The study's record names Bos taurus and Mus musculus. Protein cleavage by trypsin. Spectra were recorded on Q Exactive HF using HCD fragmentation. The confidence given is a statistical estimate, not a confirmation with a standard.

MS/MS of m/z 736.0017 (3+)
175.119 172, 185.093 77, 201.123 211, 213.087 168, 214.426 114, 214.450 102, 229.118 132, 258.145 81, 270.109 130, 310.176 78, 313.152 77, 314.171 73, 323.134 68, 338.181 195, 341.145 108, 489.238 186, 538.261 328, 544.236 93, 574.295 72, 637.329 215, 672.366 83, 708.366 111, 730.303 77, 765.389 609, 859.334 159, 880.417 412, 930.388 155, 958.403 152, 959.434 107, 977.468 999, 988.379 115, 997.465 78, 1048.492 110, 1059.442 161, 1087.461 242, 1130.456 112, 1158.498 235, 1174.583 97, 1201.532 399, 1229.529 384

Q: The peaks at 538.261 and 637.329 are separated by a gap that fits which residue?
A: The distance between the peaks is 99.068, which fits the residue mass of valine (V), 99.068.

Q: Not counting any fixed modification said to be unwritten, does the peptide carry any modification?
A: Nope.

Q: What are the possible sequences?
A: VEEGREEEEAAPDGAVAEYR
Chance of being right: 0.99

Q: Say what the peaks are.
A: y1 175.119; int. PD-CO 185.093; a2 201.123; int. PD 213.087; b2 229.118; int. PDG 270.109; y2 338.181; int. APDG 341.145; y9^2 489.238; y4 538.261; b9^2 544.236; y5 637.329; y6 708.366; y7 765.389; y8 880.417; b8 958.403; y9 977.468; b9 1087.461; b10 1158.498; a11 1201.532; b11 1229.529

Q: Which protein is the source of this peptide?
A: Spliceosome-associated protein CWC27 homolog (Cwc27, Q3TKY6, Mus musculus), residues 339 to 358.

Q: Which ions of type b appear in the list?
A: b2, b8, b9, b10 and b11.

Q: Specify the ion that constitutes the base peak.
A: At m/z 977.468: y9, corresponding to the last 9 residues (PDGAVAEYR), charge 1+.